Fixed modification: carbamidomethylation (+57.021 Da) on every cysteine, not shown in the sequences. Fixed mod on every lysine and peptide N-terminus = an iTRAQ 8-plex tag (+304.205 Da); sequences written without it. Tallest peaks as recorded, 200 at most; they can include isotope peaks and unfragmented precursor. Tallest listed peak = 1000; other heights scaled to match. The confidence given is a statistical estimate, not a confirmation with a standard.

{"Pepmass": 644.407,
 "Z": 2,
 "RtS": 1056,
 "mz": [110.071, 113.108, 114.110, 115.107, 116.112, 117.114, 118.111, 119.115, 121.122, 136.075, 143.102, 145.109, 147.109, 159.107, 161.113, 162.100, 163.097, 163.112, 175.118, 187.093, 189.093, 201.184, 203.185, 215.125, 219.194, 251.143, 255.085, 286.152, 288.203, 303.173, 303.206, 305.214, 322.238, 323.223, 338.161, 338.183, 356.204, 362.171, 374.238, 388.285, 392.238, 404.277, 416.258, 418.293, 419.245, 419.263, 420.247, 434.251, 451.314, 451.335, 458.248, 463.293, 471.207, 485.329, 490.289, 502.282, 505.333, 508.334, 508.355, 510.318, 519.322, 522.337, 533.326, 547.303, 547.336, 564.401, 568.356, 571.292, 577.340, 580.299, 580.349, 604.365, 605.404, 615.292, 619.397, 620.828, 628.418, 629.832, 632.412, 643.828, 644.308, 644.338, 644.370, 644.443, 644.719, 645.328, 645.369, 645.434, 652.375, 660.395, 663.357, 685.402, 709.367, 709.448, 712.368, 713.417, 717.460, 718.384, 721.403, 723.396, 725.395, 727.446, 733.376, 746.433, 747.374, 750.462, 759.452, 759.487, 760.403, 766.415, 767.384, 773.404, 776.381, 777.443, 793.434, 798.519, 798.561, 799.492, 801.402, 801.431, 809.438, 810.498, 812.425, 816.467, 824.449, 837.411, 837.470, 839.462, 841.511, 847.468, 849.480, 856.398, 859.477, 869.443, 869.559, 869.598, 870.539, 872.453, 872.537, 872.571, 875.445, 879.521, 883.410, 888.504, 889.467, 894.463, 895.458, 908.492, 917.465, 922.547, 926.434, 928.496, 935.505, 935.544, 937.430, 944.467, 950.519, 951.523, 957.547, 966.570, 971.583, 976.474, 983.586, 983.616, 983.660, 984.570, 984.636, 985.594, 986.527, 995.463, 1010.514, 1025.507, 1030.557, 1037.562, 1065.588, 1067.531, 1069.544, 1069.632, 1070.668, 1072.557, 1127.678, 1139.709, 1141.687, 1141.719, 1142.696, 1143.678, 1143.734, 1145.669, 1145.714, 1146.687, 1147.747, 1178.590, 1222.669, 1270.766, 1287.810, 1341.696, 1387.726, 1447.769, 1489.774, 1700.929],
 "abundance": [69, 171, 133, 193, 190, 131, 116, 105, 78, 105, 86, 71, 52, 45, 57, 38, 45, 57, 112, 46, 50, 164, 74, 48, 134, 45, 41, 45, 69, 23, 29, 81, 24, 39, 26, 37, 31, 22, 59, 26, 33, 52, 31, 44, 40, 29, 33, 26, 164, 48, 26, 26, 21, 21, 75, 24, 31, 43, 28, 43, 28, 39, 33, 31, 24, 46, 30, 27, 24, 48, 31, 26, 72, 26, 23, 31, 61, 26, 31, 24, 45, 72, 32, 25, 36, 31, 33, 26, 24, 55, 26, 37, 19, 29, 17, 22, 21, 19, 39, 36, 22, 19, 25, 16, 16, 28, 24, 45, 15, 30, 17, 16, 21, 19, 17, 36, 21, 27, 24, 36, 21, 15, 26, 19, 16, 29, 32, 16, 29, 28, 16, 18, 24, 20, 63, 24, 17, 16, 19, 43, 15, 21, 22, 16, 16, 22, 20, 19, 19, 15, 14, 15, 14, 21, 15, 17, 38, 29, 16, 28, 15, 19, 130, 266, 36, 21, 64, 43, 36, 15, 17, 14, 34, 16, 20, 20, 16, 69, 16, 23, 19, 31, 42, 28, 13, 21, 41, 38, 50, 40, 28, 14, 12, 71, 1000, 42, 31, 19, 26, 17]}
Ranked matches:
1. NAGIVLLQR - probable, 90%
Mods: only the fixed ones; Molecular formula: C50[13C]7H102N17[15N]O15; Calculated mass: 1286.7977 Da; Intensity explained: 20%; Bonds covered: 8 of 8; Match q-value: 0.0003; Order not shown by the fragments: none
Fragment ions:
115.107	reporter
116.112	reporter
113.108	reporter
114.110	reporter
117.114	reporter
118.111	reporter
175.118	y1
119.115	reporter
305.214	cleaved tag
121.122	reporter
490.289	b2
869.559	y8
628.418	y5
660.395	b4
286.152	y2-NH3
798.519	y7
416.258	y3
547.303	b3
419.263	b1
519.322	a3
759.452	b5
303.173	y2
872.537	b6

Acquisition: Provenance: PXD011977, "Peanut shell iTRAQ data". Material from Arachis hypogaea was analysed. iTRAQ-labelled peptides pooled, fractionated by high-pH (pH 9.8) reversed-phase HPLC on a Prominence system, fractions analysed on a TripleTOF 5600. Sample conditions: run type: fraction series; material: shell; extract: high-pH reversed-phase peptide fraction; itraq channels: mixed treatment conditions. The protease used was trypsin. For these measurements the instrument was TripleTOF 5600.